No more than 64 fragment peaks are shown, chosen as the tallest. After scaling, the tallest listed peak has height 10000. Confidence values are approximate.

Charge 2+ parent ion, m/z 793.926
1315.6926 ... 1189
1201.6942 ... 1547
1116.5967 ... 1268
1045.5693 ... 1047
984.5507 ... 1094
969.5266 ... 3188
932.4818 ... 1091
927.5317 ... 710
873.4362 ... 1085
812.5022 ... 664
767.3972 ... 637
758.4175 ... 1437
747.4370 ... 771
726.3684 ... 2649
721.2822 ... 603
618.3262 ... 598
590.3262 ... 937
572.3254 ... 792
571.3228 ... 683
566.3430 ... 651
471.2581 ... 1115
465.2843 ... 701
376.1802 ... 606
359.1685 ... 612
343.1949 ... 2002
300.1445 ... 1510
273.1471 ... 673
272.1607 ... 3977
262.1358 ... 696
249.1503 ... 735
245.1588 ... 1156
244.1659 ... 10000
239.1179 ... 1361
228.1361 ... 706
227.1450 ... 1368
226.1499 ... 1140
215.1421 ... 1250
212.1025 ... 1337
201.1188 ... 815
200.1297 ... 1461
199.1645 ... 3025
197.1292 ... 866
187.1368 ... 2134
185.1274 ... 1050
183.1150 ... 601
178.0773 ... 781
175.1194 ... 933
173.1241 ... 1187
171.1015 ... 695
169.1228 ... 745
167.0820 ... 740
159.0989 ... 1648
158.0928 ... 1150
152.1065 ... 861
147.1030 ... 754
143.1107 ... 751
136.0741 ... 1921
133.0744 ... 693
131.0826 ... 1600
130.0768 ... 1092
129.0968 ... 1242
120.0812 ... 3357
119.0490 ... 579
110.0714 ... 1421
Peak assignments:
* 244.1659 = y_2 +PK
* 969.5266 = y_9
* 1116.5967 = y_10 +F
* 1315.6926 = y_12 +AQ
* 272.1607 = b_2 +(+57.02)-TL
* 343.1949 = b_3 +A
* 471.2581 = b_4 +Q
* 618.3262 = b_5 +F
* 131.0826 = a_1
* 120.0812 = immonium F
Top hit: (+57.02)-TLAQFPETLLGDPK (prob. 0.35)

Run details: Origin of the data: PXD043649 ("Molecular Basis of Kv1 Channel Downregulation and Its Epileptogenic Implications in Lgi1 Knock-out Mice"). Sample from Mus musculus. Proteins were digested with trypsin. Tandem mass spectra were obtained on Q Exactive.